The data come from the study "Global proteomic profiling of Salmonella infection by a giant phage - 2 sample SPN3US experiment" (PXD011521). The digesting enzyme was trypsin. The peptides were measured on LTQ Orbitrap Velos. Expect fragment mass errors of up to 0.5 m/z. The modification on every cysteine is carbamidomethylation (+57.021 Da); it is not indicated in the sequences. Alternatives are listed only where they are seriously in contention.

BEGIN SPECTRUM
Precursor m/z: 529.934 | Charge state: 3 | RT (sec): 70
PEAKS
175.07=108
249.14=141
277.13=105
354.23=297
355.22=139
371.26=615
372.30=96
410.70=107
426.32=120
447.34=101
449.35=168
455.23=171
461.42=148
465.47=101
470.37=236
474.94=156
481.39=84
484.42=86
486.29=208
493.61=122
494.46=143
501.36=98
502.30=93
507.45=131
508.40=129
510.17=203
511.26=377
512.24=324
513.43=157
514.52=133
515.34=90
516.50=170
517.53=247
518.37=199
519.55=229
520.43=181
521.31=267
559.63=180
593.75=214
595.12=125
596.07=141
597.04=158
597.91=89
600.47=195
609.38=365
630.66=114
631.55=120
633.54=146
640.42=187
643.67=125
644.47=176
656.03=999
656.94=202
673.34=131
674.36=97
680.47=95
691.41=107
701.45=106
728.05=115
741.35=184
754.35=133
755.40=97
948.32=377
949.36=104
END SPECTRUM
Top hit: EVEDAFEQLGVPVR
Probability: 90%
Not ruled out: -
Calculated mass: 1586.7940 Da | Matched intensity: 29% | Order not fixed by the main ion series: E1-V2, E3-F6, L9-G10, P12-V13
Matched peaks: 175.07: y1 | 354.23: y3-NH3 | 371.26: y3 | 372.30: y3 iso1 | 410.70: b7++ | 449.35: y8++ | 455.23: b4-H2O | 470.37: y4 | 474.94: b8++ | 609.38: b11++ | 640.42: y6 | 673.34: b6-H2O | 680.47: y12++ | 691.41: b6 | 948.32: b8 | 949.36: b8 iso1